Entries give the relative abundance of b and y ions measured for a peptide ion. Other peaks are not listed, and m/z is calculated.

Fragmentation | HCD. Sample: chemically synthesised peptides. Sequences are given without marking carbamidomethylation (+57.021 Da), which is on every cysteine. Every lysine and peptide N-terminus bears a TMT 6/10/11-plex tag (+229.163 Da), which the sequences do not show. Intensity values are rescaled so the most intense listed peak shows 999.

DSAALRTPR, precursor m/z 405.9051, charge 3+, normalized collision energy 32
175.1190 ... 411 "y1"
272.1717 ... 235 "y2"
345.1971 ... 235 "b1"
373.2194 ... 294 "y3"
422.2479 ... 235 "b6²⁺"
432.2292 ... 411 "b2"
436.2591 ... 999 "y8²⁺"
472.7718 ... 176 "b7²⁺"
503.2663 ... 764 "b3"
521.2982 ... 118 "b8²⁺"
574.3034 ... 940 "b4"
687.3875 ... 118 "b5"

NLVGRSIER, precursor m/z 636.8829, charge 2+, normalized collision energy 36
175.1190 ... 999 "y1"
304.1616 ... 20 "y2"
344.2131 ... 120 "b1"
385.2477 ... 30 "b5²⁺"
417.2456 ... 20 "y3"
428.7637 ... 30 "b6²⁺"
457.2972 ... 140 "b2"
485.3058 ... 20 "b7²⁺"
504.2776 ... 70 "y4"
549.8271 ... 270 "b8²⁺"
556.3656 ... 90 "b3"
613.3871 ... 60 "b4"
717.4002 ... 50 "y6"
769.4882 ... 20 "b5"
816.4686 ... 30 "y7"
929.5527 ... 40 "y8"
1098.6469 ... 470 "b8"

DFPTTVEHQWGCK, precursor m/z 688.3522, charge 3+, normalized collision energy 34
268.6568 ... 10 "y2²⁺"
345.1971 ... 210 "b1"
376.2757 ... 340 "y1"
454.2365 ... 30 "y5²⁺"
492.2656 ... 280 "b2"
522.7660 ... 260 "y6²⁺"
536.3064 ... 220 "y2"
578.7955 ... 470 "b8²⁺"
589.3184 ... 30 "b3"
593.3278 ... 939 "y3"
636.8215 ... 20 "y8²⁺"
642.8247 ... 649 "b9²⁺"
690.3660 ... 120 "b4"
735.8644 ... 60 "b10²⁺"
764.3751 ... 50 "b11²⁺"
779.4072 ... 999 "y4"
786.3955 ... 40 "y11²⁺"
791.4137 ... 290 "b5"
844.3904 ... 20 "b12²⁺"
859.9297 ... 40 "y12²⁺"
890.4821 ... 310 "b6"
907.4658 ... 290 "y5"
1019.5247 ... 569 "b7"
1044.5247 ... 60 "y6"
1156.5836 ... 70 "b8"
1173.5673 ... 30 "y7"

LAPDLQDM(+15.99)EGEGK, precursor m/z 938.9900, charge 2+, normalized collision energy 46
343.2543 ... 999 "b1"
376.2757 ... 170 "y1"
414.2914 ... 509 "b2"
433.2972 ... 320 "y2"
562.3398 ... 60 "y3"
619.3613 ... 160 "y4"
626.3711 ... 410 "b4"
739.4551 ... 60 "b5"
748.4039 ... 70 "y5"
867.5137 ... 20 "b6"
982.5406 ... 60 "b7"

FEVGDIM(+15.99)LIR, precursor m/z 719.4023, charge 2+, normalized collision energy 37
175.1190 ... 480 "y1"
288.2030 ... 40 "y2"
377.2386 ... 170 "b1"
401.2871 ... 90 "y3"
506.2812 ... 330 "b2"
605.3496 ... 120 "b3"
661.4066 ... 90 "y5"
662.3711 ... 80 "b4"
777.3980 ... 999 "b5"
890.4821 ... 270 "b6"
932.5234 ... 30 "y8"
1037.5175 ... 100 "b7"
1061.5659 ... 30 "y9"
1150.6016 ... 40 "b8"

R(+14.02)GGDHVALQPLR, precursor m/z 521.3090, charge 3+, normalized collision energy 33
175.1190 ... 80 "y1"
315.1821 ... 999 "b4²⁺"
383.7115 ... 250 "b5²⁺"
385.2558 ... 80 "y3"
433.2457 ... 180 "b6²⁺"
467.2851 ... 40 "y8²⁺"
468.7643 ... 150 "b7²⁺"
513.3143 ... 60 "y4"
514.3299 ... 20 "b3"
525.3063 ... 90 "b8²⁺"
589.3356 ... 120 "b9²⁺"
626.3984 ... 100 "y5"
629.3568 ... 60 "b4"
694.4040 ... 40 "b11²⁺"
697.4355 ... 240 "y6"
766.4158 ... 60 "b5"
796.5040 ... 60 "y7"
933.5629 ... 250 "y8"

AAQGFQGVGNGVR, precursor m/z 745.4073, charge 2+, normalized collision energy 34
175.1190 ... 739 "y1"
274.1874 ... 40 "y2"
301.2073 ... 999 "b1"
331.2088 ... 130 "y3"
372.2444 ... 689 "b2"
445.2518 ... 260 "y4"
500.3030 ... 619 "b3"
502.2732 ... 240 "y5"
557.3245 ... 370 "b4"
601.3416 ... 70 "y6"
658.3631 ... 300 "y7"
704.3929 ... 390 "b5"
786.4217 ... 180 "y8"
832.4515 ... 390 "b6"
889.4730 ... 390 "b7"
933.4901 ... 130 "y9"
988.5413 ... 250 "b8"
990.5115 ... 480 "y10"
1045.5629 ... 80 "b9"
1118.5702 ... 260 "y11"
1159.6057 ... 90 "b10"
1189.6073 ... 460 "y12"
1216.6272 ... 80 "b11"
1315.6956 ... 150 "b12"